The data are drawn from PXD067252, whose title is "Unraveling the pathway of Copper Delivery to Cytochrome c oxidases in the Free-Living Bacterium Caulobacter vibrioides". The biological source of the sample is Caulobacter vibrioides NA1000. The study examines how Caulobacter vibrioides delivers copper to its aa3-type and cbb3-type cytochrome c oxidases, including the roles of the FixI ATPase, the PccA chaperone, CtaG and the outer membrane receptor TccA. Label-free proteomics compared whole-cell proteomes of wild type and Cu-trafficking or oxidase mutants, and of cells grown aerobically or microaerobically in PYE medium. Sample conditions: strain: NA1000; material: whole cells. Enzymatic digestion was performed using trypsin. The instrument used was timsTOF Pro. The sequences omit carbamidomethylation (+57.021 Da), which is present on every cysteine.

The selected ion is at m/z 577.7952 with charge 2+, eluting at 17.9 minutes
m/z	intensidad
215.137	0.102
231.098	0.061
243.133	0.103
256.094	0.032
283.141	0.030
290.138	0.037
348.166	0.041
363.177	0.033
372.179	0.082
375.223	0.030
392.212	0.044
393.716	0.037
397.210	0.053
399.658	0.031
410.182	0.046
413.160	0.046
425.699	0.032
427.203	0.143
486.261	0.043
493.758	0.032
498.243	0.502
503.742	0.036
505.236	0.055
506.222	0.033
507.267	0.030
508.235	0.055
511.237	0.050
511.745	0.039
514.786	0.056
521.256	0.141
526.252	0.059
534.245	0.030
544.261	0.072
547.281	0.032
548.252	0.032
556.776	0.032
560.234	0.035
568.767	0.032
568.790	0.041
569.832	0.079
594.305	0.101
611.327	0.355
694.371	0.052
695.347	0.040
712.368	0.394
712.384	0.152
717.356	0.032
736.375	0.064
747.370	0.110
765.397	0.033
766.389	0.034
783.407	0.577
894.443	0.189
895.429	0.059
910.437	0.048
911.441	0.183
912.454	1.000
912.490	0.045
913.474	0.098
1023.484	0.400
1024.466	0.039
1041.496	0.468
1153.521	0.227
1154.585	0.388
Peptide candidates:
- IEEATLAHDR (prob. 0.99)
Molecular formula: C48H79N15O18; Precursor error: +2.7 ppm; Explained intensity: 72%; Bonds covered: 7 of 9; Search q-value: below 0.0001; Protein match: MarR-family transcriptional regulator (CCNA_02474, A0A0H3C962); Species: Caulobacter vibrioides; Observed mass: 1153.576 Da; Stretches of unproven order: H8-R10
Peak annotations: 427.20 [y3], 498.24 [y4], 611.33 [y5], 712.37 [y6], 783.41 [y7], 392.21 [y7(2+)], 912.45 [y8], 1041.50 [y9], 521.26 [y9(2+)], 243.13 [b2], 372.18 [b3], 544.26 [b5], 410.18 [y3-NH3], 594.31 [y5-NH3], 694.37 [y6-H2O], 695.35 [y6-NH3], 765.40 [y7-H2O], 766.39 [y7-NH3], 894.44 [y8-H2O], 895.43 [y8-NH3], 1023.48 [y9-H2O], 1024.47 [y9-NH3], 526.25 [b5-H2O], 215.14 [a2], 568.79 [prec-H2O(2+)], 1154.59 [prec]